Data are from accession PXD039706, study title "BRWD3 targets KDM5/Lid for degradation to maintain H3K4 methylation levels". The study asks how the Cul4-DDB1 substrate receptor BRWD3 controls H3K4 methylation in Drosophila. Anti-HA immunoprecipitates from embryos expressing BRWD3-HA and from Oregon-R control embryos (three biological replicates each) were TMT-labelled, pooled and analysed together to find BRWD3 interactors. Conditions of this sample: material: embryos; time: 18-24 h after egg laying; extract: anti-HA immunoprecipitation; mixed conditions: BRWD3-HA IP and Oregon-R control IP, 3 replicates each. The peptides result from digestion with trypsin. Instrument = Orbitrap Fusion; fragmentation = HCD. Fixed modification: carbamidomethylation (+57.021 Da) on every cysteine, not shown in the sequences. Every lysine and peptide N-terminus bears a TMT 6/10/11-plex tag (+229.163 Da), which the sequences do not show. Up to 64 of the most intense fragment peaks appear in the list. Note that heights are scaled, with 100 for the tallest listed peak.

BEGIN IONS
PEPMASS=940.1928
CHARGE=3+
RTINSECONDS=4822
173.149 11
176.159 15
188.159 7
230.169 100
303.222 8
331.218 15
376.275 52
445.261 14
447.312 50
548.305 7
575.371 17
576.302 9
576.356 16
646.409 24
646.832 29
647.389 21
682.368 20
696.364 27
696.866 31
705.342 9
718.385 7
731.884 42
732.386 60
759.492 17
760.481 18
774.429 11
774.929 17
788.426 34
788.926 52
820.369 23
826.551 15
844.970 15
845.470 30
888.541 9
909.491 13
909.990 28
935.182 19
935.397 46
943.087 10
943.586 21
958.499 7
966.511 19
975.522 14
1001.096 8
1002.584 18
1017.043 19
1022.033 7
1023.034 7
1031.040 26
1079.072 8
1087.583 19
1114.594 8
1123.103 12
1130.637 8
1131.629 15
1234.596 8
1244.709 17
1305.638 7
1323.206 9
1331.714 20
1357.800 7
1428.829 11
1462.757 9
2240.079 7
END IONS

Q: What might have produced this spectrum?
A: TNMEDDKVALLENQLAQAK
Reliability: 0.99

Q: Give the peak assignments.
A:
  230.169 intact tag
  303.222 a_1
  331.218 b_1
  376.275 y_1
  445.261 b_2
  447.312 y_2
  548.305 a_3
  575.371 y_3
  576.302 b_3
  646.409 y_4
  646.832 b_7^2
  696.364 b_8^2
  696.866 b_8^2 13C
  705.342 b_4
  731.884 b_9^2
  732.386 b_9^2 13C
  759.492 y_5
  788.426 b_10^2
  788.926 b_10^2 13C
  820.369 b_5
  844.970 b_11^2
  845.470 b_11^2 13C
  909.491 b_12^2
  909.990 b_12^2 13C
  935.397 b_6
  966.511 b_13^2
  1022.033 b_14-17^2
  1130.637 y_8
  1462.757 b_9

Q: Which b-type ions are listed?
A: b1, b2, b3, b4, b5, b6, b7, b8, b9, b10, b11, b12 and b13.

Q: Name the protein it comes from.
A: MIP08601p (Tm1-RA, C1C3D3), residues 102 to 120 (other genes whose proteins hold it: 1).